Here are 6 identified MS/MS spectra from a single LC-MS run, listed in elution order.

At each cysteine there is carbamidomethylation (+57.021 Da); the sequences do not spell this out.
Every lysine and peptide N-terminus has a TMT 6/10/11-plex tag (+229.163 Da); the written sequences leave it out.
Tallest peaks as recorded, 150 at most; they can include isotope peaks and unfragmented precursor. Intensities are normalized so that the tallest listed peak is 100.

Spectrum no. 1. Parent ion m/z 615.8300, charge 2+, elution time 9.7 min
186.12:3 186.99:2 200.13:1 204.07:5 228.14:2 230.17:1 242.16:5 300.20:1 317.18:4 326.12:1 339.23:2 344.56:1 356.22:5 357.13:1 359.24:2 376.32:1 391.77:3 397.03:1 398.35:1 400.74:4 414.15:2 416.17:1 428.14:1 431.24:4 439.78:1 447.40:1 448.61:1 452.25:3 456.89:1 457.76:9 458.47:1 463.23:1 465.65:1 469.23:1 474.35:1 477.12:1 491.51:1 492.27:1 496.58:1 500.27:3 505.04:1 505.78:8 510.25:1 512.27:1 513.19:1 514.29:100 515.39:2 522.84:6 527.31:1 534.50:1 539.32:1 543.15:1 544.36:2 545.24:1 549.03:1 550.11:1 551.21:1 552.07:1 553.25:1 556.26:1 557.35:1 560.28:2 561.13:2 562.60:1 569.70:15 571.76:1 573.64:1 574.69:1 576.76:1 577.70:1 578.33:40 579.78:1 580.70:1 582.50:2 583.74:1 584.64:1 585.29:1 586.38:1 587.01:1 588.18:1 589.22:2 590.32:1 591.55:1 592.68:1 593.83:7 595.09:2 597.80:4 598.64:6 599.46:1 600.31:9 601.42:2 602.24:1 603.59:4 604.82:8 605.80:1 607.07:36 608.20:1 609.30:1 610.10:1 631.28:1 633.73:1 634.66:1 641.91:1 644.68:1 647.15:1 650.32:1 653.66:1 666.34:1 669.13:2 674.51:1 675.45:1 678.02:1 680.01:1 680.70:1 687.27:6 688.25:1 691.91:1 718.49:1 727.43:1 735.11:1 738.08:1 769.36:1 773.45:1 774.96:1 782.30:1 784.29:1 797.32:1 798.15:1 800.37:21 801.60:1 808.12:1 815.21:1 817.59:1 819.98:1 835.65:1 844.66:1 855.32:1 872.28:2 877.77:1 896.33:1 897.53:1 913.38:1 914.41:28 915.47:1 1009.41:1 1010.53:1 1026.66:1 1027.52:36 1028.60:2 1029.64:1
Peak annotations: 204.07 y2 +QG, 317.18 y3 +L, 431.24 y4 +N, 359.24 b1 +E, 600.31 b4 +GPS, 687.27 b5 +S, 800.37 b6 +L, 914.41 b7 +N, 1027.52 b8 +L, 186.12 y2-H2O, 607.07 p-H2O²⁺, 601.42 b4 M+1, 688.25 b5 M+1, 915.47 b7 M+1, 1028.60 b8 M+1
ID: EGPSSLNLQG, high
Modifications: only the fixed ones | Chemical formula: C49[13C]4H88N13[15N]O19 | Error: -0.0 ppm | Share of listed intensity explained: 33% | Backbone bonds with an ion: 6 of 9 | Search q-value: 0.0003 | Taxon: Mus musculus

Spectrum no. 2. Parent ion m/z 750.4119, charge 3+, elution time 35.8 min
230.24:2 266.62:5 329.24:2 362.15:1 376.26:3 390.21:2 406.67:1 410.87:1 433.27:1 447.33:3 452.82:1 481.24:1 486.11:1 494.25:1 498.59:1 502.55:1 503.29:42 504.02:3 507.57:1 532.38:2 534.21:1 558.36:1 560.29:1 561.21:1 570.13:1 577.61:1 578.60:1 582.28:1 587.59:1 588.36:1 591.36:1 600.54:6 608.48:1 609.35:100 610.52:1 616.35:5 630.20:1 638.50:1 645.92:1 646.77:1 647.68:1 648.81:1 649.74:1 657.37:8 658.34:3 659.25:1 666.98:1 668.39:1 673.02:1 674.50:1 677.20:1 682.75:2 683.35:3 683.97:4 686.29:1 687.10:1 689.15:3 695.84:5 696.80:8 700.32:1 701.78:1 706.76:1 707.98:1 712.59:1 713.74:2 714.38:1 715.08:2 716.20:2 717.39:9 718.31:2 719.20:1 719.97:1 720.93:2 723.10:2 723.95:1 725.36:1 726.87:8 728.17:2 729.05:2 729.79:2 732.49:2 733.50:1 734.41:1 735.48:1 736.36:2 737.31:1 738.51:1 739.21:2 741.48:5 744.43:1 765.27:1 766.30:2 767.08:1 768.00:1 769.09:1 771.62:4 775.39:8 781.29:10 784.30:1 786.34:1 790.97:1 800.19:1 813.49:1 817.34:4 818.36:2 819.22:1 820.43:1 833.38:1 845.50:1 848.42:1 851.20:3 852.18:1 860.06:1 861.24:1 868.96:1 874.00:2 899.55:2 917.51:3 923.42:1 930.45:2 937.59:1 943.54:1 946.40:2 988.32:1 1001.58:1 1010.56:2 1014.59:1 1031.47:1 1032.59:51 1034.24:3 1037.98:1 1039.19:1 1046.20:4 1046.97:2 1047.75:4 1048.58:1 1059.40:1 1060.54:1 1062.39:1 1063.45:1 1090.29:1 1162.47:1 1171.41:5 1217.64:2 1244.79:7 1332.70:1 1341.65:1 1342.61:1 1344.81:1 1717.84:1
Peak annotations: 376.26 y1 +K, 532.38 y2 +R, 266.62 y2²⁺, 609.35 y9²⁺, 817.34 y13²⁺, 390.21 b1 +C, 503.29 b2 +L, 616.35 b3 +L, 717.39 b4 +T, 917.51 b6 +TV, 1032.59 b7 +D, 1244.79 b9 +PD, 899.55 b6-H2O, 718.31 b4 M+1
ID: CLLTTVDPDTGISDRK, high
Modifications: only the fixed ones | Chemical formula: C90[13C]8H167N23[15N]2O32S | Error: -0.0 ppm | Share of listed intensity explained: 51% | Backbone bonds with an ion: 9 of 15 | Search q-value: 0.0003 | Taxon: Mus musculus

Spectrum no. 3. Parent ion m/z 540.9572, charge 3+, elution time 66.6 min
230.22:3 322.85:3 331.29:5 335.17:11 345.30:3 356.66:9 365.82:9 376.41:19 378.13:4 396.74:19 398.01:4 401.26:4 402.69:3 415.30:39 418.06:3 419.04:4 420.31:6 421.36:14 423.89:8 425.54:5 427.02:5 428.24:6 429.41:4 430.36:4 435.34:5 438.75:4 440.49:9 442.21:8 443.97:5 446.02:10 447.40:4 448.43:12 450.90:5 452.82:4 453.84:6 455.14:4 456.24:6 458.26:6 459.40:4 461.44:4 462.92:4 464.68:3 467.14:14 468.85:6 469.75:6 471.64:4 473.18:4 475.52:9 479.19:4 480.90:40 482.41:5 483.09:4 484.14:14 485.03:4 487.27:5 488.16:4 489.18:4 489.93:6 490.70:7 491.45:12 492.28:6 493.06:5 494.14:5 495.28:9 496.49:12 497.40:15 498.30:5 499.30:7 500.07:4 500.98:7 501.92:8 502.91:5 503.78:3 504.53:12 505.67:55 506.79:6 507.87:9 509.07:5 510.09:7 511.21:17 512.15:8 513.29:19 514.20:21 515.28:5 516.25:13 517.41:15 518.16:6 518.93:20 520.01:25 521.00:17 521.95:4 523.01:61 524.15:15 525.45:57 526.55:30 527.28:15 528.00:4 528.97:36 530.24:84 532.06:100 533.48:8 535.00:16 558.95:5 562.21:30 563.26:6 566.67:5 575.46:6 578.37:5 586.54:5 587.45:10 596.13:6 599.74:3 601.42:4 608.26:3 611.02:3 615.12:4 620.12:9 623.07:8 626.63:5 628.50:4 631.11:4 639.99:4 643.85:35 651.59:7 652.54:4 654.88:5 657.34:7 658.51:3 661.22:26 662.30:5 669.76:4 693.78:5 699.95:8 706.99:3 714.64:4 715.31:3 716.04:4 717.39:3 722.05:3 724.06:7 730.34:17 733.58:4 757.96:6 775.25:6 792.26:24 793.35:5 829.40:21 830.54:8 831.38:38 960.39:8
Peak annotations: 335.17 y2 +CR, 562.21 y4 +NL, 661.22 y5 +V, 792.26 y6 +M, 396.74 y6²⁺, 446.02 y7²⁺ +V, 730.34 b4, 829.40 b5 +V, 480.90 b6²⁺ +M, 530.24 b7²⁺ +V, 587.45 b8²⁺ +N, 643.85 b9²⁺ +L, 527.28 b3-NH3, 516.25 a3, 415.30 b5²⁺ or a2, 535.00 p-H2O³⁺, 563.26 y4 M+1, 662.30 y5 M+1, 793.35 y6 M+1, 830.54 b5 M+1
ID: NVTWVMVNLCR, high
Modifications: only the fixed ones | Chemical formula: C68[13C]4H118N19[15N]O18S2 | Error: +1.2 ppm | Share of listed intensity explained: 27% | Backbone bonds with an ion: 6 of 10 | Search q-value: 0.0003 | Taxon: Mus musculus

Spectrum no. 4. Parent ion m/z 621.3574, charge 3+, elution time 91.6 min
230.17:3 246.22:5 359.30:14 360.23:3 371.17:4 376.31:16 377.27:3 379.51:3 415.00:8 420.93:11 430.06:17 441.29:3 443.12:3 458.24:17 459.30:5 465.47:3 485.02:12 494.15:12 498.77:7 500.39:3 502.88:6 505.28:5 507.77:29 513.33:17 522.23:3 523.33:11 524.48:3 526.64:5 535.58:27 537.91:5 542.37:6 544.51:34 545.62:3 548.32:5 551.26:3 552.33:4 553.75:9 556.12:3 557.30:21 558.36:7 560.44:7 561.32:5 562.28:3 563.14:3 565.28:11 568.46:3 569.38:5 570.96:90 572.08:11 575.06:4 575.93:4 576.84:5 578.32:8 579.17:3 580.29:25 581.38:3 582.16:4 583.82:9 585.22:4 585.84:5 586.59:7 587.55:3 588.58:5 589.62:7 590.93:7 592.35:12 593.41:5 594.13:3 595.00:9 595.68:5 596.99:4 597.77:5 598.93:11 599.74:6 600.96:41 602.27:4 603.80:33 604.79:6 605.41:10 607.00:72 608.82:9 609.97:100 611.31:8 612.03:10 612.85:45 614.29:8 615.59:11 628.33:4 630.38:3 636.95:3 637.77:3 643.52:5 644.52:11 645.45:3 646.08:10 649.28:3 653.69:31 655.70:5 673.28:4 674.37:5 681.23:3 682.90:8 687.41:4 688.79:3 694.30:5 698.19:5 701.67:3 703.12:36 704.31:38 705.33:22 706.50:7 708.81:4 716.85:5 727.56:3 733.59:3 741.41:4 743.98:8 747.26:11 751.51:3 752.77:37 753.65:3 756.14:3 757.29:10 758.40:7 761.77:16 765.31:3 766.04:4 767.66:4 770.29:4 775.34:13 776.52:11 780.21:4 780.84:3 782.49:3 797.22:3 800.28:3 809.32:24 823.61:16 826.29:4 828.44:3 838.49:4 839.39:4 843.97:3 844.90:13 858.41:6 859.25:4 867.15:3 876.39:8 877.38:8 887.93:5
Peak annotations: 458.24 y4, 557.30 y5 +V, 704.31 y6 +F, 775.34 y7 +A, 553.75 y10²⁺ +TQT, 609.97 y11²⁺ +L, 757.29 b5, 544.51 b8²⁺ +TQT, 653.69 b10²⁺ +AF, 703.12 b11²⁺ +V, 570.96 b9-H2O²⁺, 359.30 y3 or b1, 644.52 b10-H2O²⁺ or b4, 752.77 y14²⁺ or b12²⁺, 615.59 p-H2O³⁺, 459.30 y4 M+1, 558.36 y5 M+1, 705.33 y6 M+1
ID: EAVDLTQTAFVVIAR, high
Modifications: only the fixed ones | Chemical formula: C81[13C]4H141N20[15N]O25 | Error: -0.4 ppm | Share of listed intensity explained: 33% | Backbone bonds with an ion: 6 of 14 | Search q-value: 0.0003 | Taxon: Mus musculus

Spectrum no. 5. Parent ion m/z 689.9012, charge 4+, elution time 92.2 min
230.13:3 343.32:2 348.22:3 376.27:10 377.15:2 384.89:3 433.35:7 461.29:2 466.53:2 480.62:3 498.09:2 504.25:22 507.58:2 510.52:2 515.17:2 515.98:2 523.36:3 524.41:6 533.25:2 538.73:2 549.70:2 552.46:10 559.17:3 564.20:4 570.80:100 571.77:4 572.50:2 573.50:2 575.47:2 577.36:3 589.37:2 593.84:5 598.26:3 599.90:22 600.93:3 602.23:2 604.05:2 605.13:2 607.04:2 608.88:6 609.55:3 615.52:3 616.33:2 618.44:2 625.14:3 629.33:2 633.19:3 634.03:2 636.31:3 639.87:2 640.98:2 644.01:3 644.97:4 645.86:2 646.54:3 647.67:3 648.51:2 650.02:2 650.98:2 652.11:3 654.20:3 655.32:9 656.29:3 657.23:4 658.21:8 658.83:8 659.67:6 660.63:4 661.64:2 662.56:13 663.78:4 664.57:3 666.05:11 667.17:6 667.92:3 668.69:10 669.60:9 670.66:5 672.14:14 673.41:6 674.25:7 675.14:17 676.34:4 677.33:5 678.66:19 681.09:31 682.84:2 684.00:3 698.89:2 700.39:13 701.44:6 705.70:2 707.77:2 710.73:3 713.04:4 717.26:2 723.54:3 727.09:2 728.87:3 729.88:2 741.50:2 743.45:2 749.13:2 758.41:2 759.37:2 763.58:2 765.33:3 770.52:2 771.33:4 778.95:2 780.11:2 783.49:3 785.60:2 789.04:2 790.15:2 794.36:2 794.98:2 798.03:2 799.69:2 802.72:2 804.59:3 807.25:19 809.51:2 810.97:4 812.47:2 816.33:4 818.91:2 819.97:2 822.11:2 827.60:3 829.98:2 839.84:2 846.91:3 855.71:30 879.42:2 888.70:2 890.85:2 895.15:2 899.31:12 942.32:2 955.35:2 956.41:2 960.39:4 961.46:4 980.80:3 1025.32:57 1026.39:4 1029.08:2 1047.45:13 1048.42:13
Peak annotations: 376.27 y1 +K, 504.25 y7²⁺, 552.46 y8²⁺ +P, 807.25 y13²⁺, 855.71 y14²⁺ +P, 570.80 y14³⁺, 899.31 y15²⁺ +S, 599.90 y15³⁺, 343.32 b1 +L, 700.39 b4 +PPY, 1047.45 b7 +PYS, 377.15 y1 M+1, 701.44 b4 M+1
ID: LPPYPYSPPSLVIPTHPPTPK, high
Modifications: only the fixed ones | Chemical formula: C128[13C]8H208N26[15N]2O32 | Error: +1.4 ppm | Share of listed intensity explained: 31% | Backbone bonds with an ion: 8 of 20 | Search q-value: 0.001 | Taxon: Mus musculus

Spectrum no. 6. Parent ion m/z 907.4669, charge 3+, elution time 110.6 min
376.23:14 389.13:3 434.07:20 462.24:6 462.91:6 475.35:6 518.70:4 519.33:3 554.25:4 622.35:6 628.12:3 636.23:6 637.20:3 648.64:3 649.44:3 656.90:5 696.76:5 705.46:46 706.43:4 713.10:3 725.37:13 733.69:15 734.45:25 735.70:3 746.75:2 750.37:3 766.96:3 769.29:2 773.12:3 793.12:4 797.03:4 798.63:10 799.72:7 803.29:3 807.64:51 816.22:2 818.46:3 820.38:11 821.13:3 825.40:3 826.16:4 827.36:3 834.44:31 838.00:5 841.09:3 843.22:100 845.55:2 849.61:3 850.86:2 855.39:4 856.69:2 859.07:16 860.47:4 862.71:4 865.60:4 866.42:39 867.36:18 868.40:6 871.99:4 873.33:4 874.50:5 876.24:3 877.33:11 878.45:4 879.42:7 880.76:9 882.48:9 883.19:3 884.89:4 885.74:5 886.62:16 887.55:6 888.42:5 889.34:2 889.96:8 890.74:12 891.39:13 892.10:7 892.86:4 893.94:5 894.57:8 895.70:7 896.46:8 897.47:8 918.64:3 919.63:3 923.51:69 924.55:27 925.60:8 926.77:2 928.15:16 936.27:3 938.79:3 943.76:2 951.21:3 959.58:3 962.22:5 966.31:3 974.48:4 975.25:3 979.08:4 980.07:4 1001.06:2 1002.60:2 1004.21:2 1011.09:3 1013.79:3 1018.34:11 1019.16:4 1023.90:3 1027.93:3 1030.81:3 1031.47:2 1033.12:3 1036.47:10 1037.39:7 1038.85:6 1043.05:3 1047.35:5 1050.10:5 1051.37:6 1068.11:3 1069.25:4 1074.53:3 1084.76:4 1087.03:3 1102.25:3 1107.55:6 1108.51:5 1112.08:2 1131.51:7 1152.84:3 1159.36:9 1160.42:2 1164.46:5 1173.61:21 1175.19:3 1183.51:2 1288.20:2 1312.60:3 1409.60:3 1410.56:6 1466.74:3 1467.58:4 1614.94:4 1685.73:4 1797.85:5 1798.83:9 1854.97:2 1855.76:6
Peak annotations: 376.23 y1 +K, 475.35 y2 +V, 622.35 y3 +F, 866.42 y5 +PM[+15.9949], 434.07 y5²⁺, 923.51 y6 +G, 1036.47 y7 +L, 1107.55 y8 +A, 891.39 y14²⁺, 636.23 b3 +FCV, 1409.60 b10, 705.46 b10²⁺, 1466.74 b11 +G, 733.69 b11²⁺, 807.64 b12²⁺ +F, 843.22 b13²⁺ +A, 1797.85 b14 +L, 1854.97 b15 +G, 928.15 b15²⁺, 882.48 y14-H2O²⁺, 820.38 b5-H2O, 798.63 b12-H2O²⁺, 637.20 b3 M+1, 867.36 y5 M+1, 924.55 y6 M+1, 1037.39 y7 M+1
ID: FCVSDTENNLGFALGPM[+15.9949]FVK, high
Modifications: oxidation on M17 | Chemical formula: C117[13C]8H192N26[15N]2O35S2 | Error: +1.2 ppm | Share of listed intensity explained: 45% | Backbone bonds with an ion: 11 of 19 | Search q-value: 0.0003 | Taxon: Mus musculus

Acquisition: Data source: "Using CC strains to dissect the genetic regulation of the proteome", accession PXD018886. In terms of species, the sample is from Mus musculus. Liver proteomes from male and female mice of 58 Collaborative Cross inbred strains were profiled to study genetic and sex regulation of protein abundance and map protein QTLs. Samples were multiplexed in twelve TMT11plex sets with a pooled reference channel, each fractionated before LC-MS/MS. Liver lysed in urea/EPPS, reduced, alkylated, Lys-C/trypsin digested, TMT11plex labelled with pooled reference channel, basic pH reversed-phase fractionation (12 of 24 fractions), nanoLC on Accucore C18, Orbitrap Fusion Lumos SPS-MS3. The sample: material: liver; strain: Collaborative Cross inbred strains (mixed); mixed: 10 Collaborative Cross mice of both sexes plus pooled reference channel. Digestion enzyme: trypsin. Run on Orbitrap Fusion Lumos, fragmented with CID. Expect fragment mass errors of up to 0.5 m/z.